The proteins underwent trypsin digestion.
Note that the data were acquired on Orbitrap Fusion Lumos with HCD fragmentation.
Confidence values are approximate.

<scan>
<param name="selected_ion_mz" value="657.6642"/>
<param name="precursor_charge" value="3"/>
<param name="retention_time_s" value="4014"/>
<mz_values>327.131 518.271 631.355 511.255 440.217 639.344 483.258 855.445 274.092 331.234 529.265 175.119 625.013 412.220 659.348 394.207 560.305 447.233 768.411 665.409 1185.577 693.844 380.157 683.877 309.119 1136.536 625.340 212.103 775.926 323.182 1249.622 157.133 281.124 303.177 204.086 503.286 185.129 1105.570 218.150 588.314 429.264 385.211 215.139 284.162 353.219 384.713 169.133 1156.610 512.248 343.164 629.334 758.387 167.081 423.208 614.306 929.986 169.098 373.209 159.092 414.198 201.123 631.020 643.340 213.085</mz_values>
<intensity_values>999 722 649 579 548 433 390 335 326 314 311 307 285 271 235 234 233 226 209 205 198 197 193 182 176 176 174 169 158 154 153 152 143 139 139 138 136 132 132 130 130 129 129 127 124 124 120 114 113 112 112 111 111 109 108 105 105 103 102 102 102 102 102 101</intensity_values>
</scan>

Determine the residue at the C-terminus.
Arginine, symbol R.

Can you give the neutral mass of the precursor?
1969.971 Da, i.e. (m/z − 1.00728) × 3.

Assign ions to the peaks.
y1 at 175.119, y3 at 303.177, b3-H3PO4 at 323.182, y8 2+ at 384.713, int. SPIS at 385.211, y5 at 447.233, y6 at 518.271, prec-H3PO4 3+ at 625.013, y7 at 631.355, y14 2+ at 683.877, y8 at 768.411, y16 2+ at 775.926, y9 at 855.445, y12 at 1156.610, b11-H2O at 1185.577

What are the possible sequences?
PRS[Phospho]PSPISTLSHLAGSAGR
Confidence: 0.85
Competing matches: PRSPS[Phospho]PISTLSHLAGSAGR [0.10]
The peaks do not settle the modification site.